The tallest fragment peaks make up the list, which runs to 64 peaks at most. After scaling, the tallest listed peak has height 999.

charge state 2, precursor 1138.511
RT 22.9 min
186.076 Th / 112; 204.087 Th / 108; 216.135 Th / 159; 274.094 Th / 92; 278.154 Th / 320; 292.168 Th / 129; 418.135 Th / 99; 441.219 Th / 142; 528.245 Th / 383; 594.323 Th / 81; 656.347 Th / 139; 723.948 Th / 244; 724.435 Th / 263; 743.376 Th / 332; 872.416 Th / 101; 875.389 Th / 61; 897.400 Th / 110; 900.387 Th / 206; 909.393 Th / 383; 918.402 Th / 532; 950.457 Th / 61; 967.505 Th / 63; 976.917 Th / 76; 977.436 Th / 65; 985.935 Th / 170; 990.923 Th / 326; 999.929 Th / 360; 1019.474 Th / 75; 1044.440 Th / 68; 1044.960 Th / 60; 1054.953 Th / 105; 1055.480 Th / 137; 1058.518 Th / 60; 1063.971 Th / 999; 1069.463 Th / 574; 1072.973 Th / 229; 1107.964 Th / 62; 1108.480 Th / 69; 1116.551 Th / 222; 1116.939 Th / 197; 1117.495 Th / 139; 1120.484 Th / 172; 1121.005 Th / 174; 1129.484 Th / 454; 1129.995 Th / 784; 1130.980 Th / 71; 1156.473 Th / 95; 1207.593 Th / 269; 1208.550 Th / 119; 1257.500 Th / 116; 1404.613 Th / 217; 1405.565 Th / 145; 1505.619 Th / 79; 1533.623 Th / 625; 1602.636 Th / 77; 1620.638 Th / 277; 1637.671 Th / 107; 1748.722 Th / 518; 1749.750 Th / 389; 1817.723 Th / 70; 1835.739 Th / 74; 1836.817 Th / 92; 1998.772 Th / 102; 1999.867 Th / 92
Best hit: TSSTSYNRGDSTFESKSYKM
Confidence: 0.99
PTMs: none; Calculated mass: 2275.0063 Da; Share of listed intensity explained: 55%; Bonds covered: 11 of 19; Protein: Fibrinogen alpha chain (FGA, P02671); Species: Homo sapiens; Observed mass: 2275.007 Da
Fragment matches:
186.076 Th / 112 none; 204.087 Th / 108 none; 216.135 Th / 159 int(SK); 274.094 Th / 92 none; 278.154 Th / 320 y2; 292.168 Th / 129 none; 418.135 Th / 99 none; 441.219 Th / 142 y3; 528.245 Th / 383 y4; 594.323 Th / 81 none; 656.347 Th / 139 y5; 723.948 Th / 244 none; 724.435 Th / 263 none; 743.376 Th / 332 y6; 872.416 Th / 101 y7; 875.389 Th / 61 none; 897.400 Th / 110 b8; 900.387 Th / 206 none; 909.393 Th / 383 b17-H2O 2+; 918.402 Th / 532 b17 2+; 950.457 Th / 61 none; 967.505 Th / 63 none; 976.917 Th / 76 none; 977.436 Th / 65 none; 985.935 Th / 170 none; 990.923 Th / 326 b18-H2O 2+; 999.929 Th / 360 b18 2+; 1019.474 Th / 75 y8; 1044.440 Th / 68 none; 1044.960 Th / 60 none; 1054.953 Th / 105 none; 1055.480 Th / 137 b19-NH3 2+; 1058.518 Th / 60 none; 1063.971 Th / 999 b19 2+; 1069.463 Th / 574 b10; 1072.973 Th / 229 none; 1107.964 Th / 62 none; 1108.480 Th / 69 none; 1116.551 Th / 222 none; 1116.939 Th / 197 none; 1117.495 Th / 139 none; 1120.484 Th / 172 none; 1121.005 Th / 174 none; 1129.484 Th / 454 parent-H2O 2+; 1129.995 Th / 784 parent-NH3 2+; 1130.980 Th / 71 none; 1156.473 Th / 95 b11; 1207.593 Th / 269 none; 1208.550 Th / 119 none; 1257.500 Th / 116 none; 1404.613 Th / 217 b13; 1405.565 Th / 145 none; 1505.619 Th / 79 none; 1533.623 Th / 625 b14; 1602.636 Th / 77 b15-H2O; 1620.638 Th / 277 none; 1637.671 Th / 107 none; 1748.722 Th / 518 none; 1749.750 Th / 389 none; 1817.723 Th / 70 none; 1835.739 Th / 74 none; 1836.817 Th / 92 none; 1998.772 Th / 102 none; 1999.867 Th / 92 none

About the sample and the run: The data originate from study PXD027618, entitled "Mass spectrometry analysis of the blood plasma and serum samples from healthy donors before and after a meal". The sample was prepared from Homo sapiens. The sample: material: blood serum; clinical group: healthy; extract: endogenous peptides (below 10 kDa ultrafiltrate, C18 desalted). The spectra come from peptides that were not subjected to protease digestion. The instrument was Q Exactive HF.